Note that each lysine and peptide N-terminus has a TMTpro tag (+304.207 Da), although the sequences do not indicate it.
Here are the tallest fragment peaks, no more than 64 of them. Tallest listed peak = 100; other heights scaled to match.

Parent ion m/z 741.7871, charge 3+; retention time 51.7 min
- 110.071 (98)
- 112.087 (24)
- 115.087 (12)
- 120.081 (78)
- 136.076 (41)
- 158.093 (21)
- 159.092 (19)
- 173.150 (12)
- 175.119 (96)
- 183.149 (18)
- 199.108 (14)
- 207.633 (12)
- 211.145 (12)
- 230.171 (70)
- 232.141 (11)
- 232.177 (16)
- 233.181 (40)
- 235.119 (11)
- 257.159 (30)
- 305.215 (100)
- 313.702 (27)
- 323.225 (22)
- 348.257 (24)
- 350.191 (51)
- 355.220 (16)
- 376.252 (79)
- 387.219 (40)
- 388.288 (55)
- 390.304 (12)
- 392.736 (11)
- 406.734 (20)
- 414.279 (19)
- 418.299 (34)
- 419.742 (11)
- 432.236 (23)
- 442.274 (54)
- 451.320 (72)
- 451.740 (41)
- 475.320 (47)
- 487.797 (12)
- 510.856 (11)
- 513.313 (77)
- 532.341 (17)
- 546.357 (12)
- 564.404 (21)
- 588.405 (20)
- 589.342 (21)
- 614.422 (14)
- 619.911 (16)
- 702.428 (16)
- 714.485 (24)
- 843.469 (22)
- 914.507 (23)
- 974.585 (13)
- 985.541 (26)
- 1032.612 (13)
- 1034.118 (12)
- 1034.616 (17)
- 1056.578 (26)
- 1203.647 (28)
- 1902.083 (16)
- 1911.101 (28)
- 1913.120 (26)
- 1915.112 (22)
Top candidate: AVLKFAAATGATPIAGR
Estimated confidence: very high, 99%
Molecular formula: C89[13C]14H173N23[15N]4O26; Monoisotopic mass: 2222.3396 Da; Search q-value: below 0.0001; Order not shown by the fragments: T9-T12, P13-A15
Matched peaks: tag ion at 305.215 | y1 at 175.119 | b1 at 376.252 | immonium F at 120.081 | y5 at 513.313 | b2 at 475.320 | y5²⁺ at 257.159 | y13 at 1203.647 | y12 at 1056.578 | y11 at 985.541 | a1 at 348.257 | immonium R-NH3 at 112.087 | y10 at 914.507 | y9 at 843.469 | y1-NH3 at 158.093 | b3 at 588.405 | b6²⁺ at 619.911 | y2 at 232.141 | b4²⁺ at 510.856

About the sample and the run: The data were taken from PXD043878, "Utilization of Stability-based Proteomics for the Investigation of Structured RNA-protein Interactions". The sample under study is from Homo sapiens. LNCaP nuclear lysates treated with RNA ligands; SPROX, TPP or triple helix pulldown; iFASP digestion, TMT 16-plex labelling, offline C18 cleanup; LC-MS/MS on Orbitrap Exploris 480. Conditions of this sample: strain: LNCaP; material: nuclear lysate. Peptides were generated by digestion with trypsin. Mass spectrometer: Orbitrap Exploris 480. Fragmentation method: HCD.